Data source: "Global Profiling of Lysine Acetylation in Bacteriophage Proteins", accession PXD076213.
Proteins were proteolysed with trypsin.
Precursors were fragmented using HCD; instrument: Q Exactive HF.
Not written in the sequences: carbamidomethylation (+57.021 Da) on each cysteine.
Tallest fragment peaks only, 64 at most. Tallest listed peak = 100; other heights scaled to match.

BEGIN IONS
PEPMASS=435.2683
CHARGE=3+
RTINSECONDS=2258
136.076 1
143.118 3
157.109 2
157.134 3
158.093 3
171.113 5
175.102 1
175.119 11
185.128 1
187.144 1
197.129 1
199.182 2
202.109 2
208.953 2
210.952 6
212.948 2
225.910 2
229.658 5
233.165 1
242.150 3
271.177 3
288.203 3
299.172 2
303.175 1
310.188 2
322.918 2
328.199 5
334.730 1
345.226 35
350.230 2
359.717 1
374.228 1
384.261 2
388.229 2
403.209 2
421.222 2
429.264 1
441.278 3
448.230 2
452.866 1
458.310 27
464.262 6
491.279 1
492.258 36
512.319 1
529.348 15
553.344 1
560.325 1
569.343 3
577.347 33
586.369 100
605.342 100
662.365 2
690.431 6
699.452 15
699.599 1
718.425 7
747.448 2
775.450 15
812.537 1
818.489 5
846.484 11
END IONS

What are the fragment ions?
ion	m/z
imm(Y)	136.076
IG-CO internal	143.118
y1-H2O	157.109
AL-CO internal	157.134
y1-NH3	158.093
IG internal	171.113
y1	175.119
AL internal	185.128
b3-H2O 2+	202.109
y4 2+	229.658
IGA internal	242.150
y2-NH3	271.177
y2	288.203
GALG internal	299.172
b5 2+	303.175
y3-NH3	328.199
y3	345.226
y7 2+	350.230
b6 2+	359.717
b7 2+	388.229
b3-H2O	403.209
b3	421.222
parent-H2O 3+	429.264
y4-NH3	441.278
y4	458.310
a4	464.262
b4	492.258
y5-NH3	512.319
y5	529.348
y6-NH3	569.343
a5	577.347
y6	586.369
b5	605.342
a6	690.431
y7	699.452
b6	718.425
a7	747.448
b7	775.450
y8	812.537
a8	818.489
b8	846.484

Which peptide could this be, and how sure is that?
RYTALIGALGLR
Posterior probability: 99%

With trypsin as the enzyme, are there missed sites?
Missed cleavages: 1; C-terminal to R1.

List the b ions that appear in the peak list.
b3, b4, b5, b6, b7 and b8.

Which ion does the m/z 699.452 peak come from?
m/z 699.452 is assigned as y7, that is, the last 7 residues (IGALGLR), charge 1+.

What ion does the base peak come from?
That peak, m/z 605.342, is b5: the first 5 residues (RYTAL), charge 1+.